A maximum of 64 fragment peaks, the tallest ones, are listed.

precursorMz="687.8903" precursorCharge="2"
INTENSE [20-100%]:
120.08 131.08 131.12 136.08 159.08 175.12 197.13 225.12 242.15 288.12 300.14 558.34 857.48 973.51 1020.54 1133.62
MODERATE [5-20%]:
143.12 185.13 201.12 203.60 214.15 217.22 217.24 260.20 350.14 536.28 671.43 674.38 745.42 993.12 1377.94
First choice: IQIYGELALAQR
Confidence: 99%
Next best: none close
PTMs: none
Formula: C62H103N17O18
Calculated monoisotopic mass: 1373.7667 Da
Intensity explained: 46%
Species: Proteus mirabilis
Precursor neutral mass: 1373.766 Da
Order not fixed by the main ion series: I1-Q2, G5-E6, A8-Q11
Assigned peaks:
y1: 175.12
y5: 558.34
y6: 671.43
y8: 857.48
y9: 1020.54
y10: 1133.62
b2: 242.15
b2-17: 225.12
a2: 214.15
int(LA): 185.13
int(YGE): 350.14
imm(Y): 136.08

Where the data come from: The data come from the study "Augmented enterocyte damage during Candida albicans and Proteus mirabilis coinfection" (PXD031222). The study's record names Candida albicans and Proteus mirabilis HI4320. Cleavage enzyme: trypsin. What were the spectra measured on? Q Exactive HF.